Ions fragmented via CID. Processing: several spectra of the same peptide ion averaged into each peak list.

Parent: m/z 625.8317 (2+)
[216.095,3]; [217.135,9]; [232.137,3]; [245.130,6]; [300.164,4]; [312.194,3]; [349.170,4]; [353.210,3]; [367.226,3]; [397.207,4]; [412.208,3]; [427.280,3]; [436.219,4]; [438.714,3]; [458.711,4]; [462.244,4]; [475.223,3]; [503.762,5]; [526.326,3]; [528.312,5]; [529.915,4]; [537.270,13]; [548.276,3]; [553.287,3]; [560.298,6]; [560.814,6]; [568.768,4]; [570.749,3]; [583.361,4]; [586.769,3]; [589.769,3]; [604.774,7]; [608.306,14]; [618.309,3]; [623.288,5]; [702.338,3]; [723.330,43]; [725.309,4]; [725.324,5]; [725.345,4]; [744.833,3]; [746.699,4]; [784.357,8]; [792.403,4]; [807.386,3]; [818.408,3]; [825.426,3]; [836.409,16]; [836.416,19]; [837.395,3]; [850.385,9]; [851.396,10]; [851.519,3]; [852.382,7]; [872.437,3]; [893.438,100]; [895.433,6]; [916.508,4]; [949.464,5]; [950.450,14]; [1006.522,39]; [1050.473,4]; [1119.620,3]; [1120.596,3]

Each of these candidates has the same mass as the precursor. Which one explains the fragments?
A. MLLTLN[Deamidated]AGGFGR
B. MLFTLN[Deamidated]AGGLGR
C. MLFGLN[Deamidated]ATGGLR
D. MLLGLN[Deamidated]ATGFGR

D fits best. In terms of matched b and y ions, the counts are 10 for A, 7 for B, 5 for C and 14 for D.

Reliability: firm, 99%
Annotation:
  232.137 y2
  436.219 y4
  537.270 y5
  608.306 y6
  723.330 y7
  836.416 y8
  893.438 y9
  1006.522 y10
  503.762 y10++
  1119.620 y11
  560.298 y11++
  245.130 b2
  528.312 b5
  872.437 b9
  818.408 y8-H2O
  438.714 y9-NH3++
  217.135 a2